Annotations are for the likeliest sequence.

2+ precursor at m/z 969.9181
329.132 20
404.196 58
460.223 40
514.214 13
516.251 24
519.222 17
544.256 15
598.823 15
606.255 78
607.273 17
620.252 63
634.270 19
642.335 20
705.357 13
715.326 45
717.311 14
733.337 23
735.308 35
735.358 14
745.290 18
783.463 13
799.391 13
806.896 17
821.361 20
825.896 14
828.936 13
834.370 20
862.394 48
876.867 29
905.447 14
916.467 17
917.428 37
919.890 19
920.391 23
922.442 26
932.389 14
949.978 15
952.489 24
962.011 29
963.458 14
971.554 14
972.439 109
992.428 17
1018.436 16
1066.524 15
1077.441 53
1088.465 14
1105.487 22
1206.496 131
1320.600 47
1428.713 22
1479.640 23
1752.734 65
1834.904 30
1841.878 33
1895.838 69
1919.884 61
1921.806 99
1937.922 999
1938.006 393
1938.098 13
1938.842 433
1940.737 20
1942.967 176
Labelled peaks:
- y10, 1206.496
- y5, 606.255
- y14, 1752.734
- b5, 620.252
- y3, 404.196
- y9, 1077.441
- b7, 862.394
- b6-H2O, 715.326
- b4, 460.223
- y6, 735.308
- y14++, 876.867
- y15++, 920.391
- b6, 733.337
- b9, 1105.487
- y7, 834.370
- b3-H2O, 329.132
- y4, 519.222
What it could be: {"VSC[Carbamidomethyl]LC[Carbamidomethyl]LEENVESDPC[Carbamidomethyl]K": "firm"}
Theoretical neutral mass: 1937.8169 Da; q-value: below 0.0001; Protein match: Triple functional domain protein (Trio, Q0KL02); Location: 2220-2235; Organism: Mus musculus

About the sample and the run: The sample under study is from Mus musculus. Conditions of this sample: material: bone marrow myeloma cells; treatment: immunoprecipitation with anti-YBX1 antibody; extract: YBX1 immunoprecipitate, in-gel trypsin digest. Cleavage enzyme: trypsin. Instrument: Q Exactive HF; fragmentation: CID.